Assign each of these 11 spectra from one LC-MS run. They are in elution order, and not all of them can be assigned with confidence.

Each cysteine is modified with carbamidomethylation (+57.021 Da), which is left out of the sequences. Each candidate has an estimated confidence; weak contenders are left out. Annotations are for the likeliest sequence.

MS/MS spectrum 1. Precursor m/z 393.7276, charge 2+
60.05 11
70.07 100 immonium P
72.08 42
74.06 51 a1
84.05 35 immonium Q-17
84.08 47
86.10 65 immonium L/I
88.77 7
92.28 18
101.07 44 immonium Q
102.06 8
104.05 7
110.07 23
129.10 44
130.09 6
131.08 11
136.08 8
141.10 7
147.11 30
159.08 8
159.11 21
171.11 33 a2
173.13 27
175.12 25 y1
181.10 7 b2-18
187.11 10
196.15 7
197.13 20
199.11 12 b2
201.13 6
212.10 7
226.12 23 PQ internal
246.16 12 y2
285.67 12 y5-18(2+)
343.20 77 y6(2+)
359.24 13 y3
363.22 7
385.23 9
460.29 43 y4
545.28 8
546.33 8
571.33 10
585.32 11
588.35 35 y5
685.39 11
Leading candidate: TPQTIAR (confidence 95%)
Chemical formula: C33H59N11O11
Monoisotopic mass: 785.4396 Da
Mass error: +1.4 ppm
Source protein: Clathrin heavy chain (CHC, B8C8U9)
Order not fixed by the main ion series: none

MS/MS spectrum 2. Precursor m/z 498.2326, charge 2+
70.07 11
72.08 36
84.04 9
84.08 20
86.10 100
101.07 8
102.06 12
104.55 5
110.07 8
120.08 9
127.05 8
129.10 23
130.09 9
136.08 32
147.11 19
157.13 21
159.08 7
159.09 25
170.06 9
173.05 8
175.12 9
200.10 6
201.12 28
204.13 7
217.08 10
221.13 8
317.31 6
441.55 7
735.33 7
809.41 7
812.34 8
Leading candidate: not identified

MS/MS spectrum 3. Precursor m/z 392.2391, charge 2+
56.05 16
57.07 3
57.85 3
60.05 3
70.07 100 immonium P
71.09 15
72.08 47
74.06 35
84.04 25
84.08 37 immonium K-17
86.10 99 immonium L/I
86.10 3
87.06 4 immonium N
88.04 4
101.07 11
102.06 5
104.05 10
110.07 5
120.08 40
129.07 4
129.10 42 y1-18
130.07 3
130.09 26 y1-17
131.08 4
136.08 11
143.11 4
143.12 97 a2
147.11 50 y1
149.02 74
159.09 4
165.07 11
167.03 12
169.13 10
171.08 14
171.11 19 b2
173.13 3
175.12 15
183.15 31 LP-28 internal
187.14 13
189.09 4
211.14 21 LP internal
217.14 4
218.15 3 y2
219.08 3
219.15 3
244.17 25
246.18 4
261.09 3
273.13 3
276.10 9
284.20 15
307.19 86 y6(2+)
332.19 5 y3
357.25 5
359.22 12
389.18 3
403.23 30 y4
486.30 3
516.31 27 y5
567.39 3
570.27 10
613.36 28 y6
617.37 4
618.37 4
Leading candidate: GLPLANAK (confidence 95%)
Chemical formula: C35H62N10O10
Monoisotopic mass: 782.4650 Da
Mass error: -1.8 ppm
Source protein: Uncharacterized protein (THAPSDRAFT_22483, B8C0M3)
Order not fixed by the main ion series: G1-L2

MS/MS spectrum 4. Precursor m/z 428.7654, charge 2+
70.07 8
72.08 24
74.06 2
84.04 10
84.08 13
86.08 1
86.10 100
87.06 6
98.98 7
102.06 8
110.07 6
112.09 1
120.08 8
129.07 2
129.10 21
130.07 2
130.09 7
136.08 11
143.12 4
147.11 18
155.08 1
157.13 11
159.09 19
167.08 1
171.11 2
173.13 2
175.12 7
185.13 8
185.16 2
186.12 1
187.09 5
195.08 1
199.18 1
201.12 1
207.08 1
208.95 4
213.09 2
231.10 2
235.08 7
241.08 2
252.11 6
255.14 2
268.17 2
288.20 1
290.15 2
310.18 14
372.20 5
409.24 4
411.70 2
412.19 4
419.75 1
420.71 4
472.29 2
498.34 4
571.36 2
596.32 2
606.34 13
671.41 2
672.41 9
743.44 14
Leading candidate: no peptide assigned

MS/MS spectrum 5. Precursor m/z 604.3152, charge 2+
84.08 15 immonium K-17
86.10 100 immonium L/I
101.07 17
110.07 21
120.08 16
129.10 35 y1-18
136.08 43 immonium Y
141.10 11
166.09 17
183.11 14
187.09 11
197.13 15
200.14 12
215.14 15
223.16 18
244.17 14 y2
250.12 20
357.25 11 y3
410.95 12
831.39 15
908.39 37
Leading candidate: KNYGDCLIPK (confidence 45%); alternatively something else (confidence 55%)

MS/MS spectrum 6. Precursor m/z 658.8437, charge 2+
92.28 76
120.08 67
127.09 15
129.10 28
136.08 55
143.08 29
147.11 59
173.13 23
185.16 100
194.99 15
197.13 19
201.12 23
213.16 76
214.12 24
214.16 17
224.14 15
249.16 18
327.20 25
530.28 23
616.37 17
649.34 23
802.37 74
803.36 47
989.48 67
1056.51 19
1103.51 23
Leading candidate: not identified

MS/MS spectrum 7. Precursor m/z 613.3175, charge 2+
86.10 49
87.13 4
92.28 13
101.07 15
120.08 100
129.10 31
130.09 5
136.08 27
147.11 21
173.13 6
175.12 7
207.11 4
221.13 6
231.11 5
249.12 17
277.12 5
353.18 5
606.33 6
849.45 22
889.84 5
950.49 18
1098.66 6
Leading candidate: unassigned

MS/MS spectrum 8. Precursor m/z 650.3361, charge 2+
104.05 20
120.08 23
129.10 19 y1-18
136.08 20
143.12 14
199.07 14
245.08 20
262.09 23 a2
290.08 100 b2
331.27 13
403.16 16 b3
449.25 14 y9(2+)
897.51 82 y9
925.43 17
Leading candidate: CEIPPDVLAASK (confidence 60%); alternatively something else (confidence 40%)

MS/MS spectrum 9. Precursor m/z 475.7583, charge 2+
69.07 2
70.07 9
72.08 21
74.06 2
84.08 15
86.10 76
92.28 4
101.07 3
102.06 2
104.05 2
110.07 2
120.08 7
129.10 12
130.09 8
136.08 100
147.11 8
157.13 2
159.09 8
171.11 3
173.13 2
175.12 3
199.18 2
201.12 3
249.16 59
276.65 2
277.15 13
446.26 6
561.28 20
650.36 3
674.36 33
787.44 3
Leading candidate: unknown

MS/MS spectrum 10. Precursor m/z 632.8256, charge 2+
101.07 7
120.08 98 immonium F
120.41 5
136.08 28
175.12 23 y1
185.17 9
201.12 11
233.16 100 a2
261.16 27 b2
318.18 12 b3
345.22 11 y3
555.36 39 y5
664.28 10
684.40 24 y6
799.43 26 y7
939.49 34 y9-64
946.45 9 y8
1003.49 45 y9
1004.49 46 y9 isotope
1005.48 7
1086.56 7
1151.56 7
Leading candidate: IFGM[Oxidation]DEPLGLR selected as M+1 (confidence 90%)
Chemical formula: C56H90N14O17S
Monoisotopic mass: 1262.6329 Da
Order not fixed by the main ion series: I1-F2, P7-L8, G9-L10

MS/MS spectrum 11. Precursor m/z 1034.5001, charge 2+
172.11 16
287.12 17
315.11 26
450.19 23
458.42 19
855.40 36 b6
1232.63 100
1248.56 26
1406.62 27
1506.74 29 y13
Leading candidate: EREFRHDVMGHVHAYGK (confidence 45%); alternatively something else (confidence 55%)

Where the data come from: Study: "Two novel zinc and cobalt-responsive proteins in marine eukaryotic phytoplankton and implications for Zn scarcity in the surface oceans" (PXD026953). The sample: organism: Thalassiosira pseudonana; strain: CCMP1335; material: whole cells; treatment: zinc added (no cobalt); time: log phase; medium: EDTA-buffered trace metal seawater medium. Proteins were digested with trypsin. Source instrument: Q Exactive.